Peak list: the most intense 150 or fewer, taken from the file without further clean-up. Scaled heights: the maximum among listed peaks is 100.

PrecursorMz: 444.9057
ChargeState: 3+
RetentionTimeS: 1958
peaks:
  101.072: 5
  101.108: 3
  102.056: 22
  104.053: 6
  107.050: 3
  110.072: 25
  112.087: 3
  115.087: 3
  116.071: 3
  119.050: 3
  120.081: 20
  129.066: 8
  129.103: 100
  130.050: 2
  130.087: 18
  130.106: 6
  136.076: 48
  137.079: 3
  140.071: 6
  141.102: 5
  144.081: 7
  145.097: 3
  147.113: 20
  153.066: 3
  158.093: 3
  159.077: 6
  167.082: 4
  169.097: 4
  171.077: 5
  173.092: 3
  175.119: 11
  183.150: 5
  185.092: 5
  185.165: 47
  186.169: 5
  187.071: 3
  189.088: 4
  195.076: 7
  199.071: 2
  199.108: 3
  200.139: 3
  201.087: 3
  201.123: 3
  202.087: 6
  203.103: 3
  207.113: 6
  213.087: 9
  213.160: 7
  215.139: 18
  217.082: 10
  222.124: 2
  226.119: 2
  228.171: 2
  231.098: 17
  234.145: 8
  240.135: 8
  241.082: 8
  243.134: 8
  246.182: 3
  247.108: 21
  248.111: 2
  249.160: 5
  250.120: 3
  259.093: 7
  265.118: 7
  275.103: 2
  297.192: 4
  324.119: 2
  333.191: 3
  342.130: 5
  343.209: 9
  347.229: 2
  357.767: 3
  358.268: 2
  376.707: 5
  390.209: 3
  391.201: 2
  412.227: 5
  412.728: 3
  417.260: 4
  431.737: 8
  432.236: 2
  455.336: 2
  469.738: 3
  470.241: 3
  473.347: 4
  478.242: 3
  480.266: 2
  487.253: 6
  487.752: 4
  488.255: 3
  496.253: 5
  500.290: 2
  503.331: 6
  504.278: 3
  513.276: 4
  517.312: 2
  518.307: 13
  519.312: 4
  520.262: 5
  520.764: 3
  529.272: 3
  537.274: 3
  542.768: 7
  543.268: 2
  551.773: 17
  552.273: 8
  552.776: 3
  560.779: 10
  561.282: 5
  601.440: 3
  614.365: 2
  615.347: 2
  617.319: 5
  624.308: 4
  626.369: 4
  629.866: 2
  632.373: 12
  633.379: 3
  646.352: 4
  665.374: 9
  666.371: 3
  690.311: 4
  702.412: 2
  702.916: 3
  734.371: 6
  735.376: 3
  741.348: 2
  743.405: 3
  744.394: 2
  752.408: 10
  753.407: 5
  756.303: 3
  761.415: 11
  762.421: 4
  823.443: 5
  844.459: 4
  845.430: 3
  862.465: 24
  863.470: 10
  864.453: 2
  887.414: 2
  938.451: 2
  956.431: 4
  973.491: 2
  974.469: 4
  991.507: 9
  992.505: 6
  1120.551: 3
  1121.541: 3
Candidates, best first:
#1 VIEETEERLSK	very high, 99%
Chemical formula: C56H97N15O22 | Calculated monoisotopic mass: 1331.6933 Da | Intensity explained: 42% | From protein: Epiplakin (EPPK1, P58107) | Precursor neutral mass: 1331.695 Da | Residues the ladder does not order: none
Peak identities: 147.11 y1+, 234.15 y2+, 347.23 y3+, 503.33 y4+, 632.37 y5+, 761.42 y6+, 862.47 y7+, 431.74 y7++, 991.51 y8+, 496.25 y8++, 1120.55 y9+, 560.78 y9++, 617.32 y10++, 213.16 b2+, 129.10 y1-H2O+, 130.09 y1-NH3+, 614.37 y5-H2O+, 615.35 y5-NH3+, 743.41 y6-H2O+, 744.39 y6-NH3+, 844.46 y7-H2O+, 845.43 y7-NH3+, 973.49 y8-H2O+, 487.25 y8-H2O++, 551.77 y9-H2O++, 185.17 a2+, 101.11 K immonium, 102.06 E immonium, 112.09 R-NH3 immonium, 130.11 y1-H2O+ isotope, 186.17 a2+ isotope, 432.24 y7++ isotope, 487.75 y8-H2O++ isotope, 488.26 y8-H2O++ 2nd isotope, 552.27 y9-H2O++ isotope, 552.78 y9-H2O++ 2nd isotope, 561.28 y9++ isotope, 633.38 y5+ isotope, 762.42 y6+ isotope, 863.47 y7+ isotope, 992.51 y8+ isotope

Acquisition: The sample is from Homo sapiens. The sample: material: colon mucosa biopsy (sigmoid); clinical group: ulcerative colitis (non-inflamed tissue); method: nanoLC C18, Q Exactive Plus, positive DDA, label-free. Digestion protease: trypsin. MS/MS fragmentation: HCD.